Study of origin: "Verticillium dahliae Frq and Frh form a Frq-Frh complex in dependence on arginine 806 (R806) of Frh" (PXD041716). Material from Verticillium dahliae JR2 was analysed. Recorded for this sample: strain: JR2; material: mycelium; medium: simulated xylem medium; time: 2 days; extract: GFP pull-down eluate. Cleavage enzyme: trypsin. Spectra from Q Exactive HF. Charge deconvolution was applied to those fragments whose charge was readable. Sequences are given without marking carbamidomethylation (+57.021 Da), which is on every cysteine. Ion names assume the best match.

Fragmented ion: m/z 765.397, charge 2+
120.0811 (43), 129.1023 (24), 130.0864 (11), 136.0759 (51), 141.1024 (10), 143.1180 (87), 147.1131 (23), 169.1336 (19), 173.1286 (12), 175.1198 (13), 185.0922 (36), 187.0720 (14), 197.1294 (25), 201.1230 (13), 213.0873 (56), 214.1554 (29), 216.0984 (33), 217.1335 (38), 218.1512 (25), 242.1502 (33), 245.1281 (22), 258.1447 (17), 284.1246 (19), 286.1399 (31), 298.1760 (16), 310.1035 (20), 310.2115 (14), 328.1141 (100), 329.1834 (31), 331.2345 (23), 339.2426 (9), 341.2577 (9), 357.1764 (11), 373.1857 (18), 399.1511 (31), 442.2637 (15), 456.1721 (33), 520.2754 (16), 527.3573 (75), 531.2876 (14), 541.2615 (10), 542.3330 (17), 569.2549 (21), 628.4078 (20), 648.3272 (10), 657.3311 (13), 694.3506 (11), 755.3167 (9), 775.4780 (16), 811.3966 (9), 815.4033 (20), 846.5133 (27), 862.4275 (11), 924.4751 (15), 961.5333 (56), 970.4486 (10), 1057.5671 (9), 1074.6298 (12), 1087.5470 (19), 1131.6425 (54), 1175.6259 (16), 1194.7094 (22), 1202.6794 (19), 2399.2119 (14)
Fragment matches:
mz,ion
147.1131,y_1 +K
218.1512,y_2 +A
331.2345,y_3 +L
527.3573,y_5 +PV
628.4078,y_6 +T
775.4780,y_7 +F
846.5133,y_8 +A
961.5333,y_9 +D
1074.6298,y_10 +L
1131.6425,y_11 +G
1202.6794,y_12 +A
213.0873,b_2 +DP
328.1141,b_3 +D
399.1511,b_4 +A
456.1721,b_5 +G
569.2549,b_6 +L
755.3167,b_8 +DA
129.1023,y_1-H2O
130.0864,y_1-NH3
201.1230,y_2-NH3
310.1035,b_3-H2O
185.0922,a_2
541.2615,a_6
169.1336,PV-CO internal
187.0720,DA internal
197.1294,PV internal
242.1502,AGL internal
284.1246,PDA internal
286.1399,GLD internal
298.1760,TPV internal
310.2115,PVL internal
357.1764,DAGL internal
120.0811,F immonium
First choice: DPDAGLDAFTPVLAK
Confidence in the match: 99%
Modified residues: none | Chemical formula: C69H108N16O23 | Calculated mass: 1528.7773 Da | Share of listed intensity explained: 60% | Bonds covered: 12 of 14 | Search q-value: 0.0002 | Protein match: Uncharacterized protein (BJF96_g1954, A0AA45AQC3) | Position in protein: 73-87 | Observed mass: 1528.779 Da | Residues the ladder does not order: D1-P2, P11-V12